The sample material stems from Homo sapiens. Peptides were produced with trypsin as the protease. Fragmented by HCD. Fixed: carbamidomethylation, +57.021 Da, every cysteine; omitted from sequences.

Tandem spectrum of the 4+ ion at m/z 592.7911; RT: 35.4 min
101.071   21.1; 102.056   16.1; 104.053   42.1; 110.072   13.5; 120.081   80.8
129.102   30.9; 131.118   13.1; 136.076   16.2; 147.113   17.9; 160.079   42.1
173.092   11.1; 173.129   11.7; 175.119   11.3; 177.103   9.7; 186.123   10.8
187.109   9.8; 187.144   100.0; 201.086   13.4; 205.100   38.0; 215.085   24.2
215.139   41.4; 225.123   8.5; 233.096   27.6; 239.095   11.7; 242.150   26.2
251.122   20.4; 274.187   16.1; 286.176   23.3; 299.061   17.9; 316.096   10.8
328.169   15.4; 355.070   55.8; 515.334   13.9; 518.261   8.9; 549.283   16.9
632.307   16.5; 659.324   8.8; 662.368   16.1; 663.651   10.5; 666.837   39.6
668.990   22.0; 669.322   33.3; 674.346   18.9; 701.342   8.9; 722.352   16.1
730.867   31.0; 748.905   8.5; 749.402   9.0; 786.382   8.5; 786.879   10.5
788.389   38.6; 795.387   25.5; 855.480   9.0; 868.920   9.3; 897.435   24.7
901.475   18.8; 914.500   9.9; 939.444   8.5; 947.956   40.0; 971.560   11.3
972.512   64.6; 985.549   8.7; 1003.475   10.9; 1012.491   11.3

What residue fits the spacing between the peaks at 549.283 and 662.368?
The residue matching the gap of 113.085 is leucine or isoleucine (L/I), residue mass 113.084.

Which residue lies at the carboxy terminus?
Residue: lysine (K).

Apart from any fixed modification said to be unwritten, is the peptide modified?
No modification to report.

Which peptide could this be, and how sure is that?
MTLQTGFEQGDRENVLCNKK
Confidence: 99%

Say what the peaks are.
147.113 y1, 549.283 y4, 662.368 y5, 666.837 y11^2+, 730.867 y12^2+, 795.387 y13^2+, 868.920 y14^2+, 897.435 y15^2+, 947.956 y16^2+, 233.096 b2, 632.307 b6, 129.102 y1-H2O, 722.352 y12-NH3^2+, 786.382 y13-H2O^2+, 786.879 y13-NH3^2+, 939.444 y16-NH3^2+, 1003.475 y17-NH3^2+, 215.085 b2-H2O, 328.169 b3-H2O, 205.100 a2, 101.071 immonium Q, 102.056 immonium E, 104.053 immonium M, 120.081 immonium F

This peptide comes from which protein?
Shugoshin 2 (SGO2, Q562F6), residues 473 to 492.

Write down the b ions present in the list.
b2 and b6.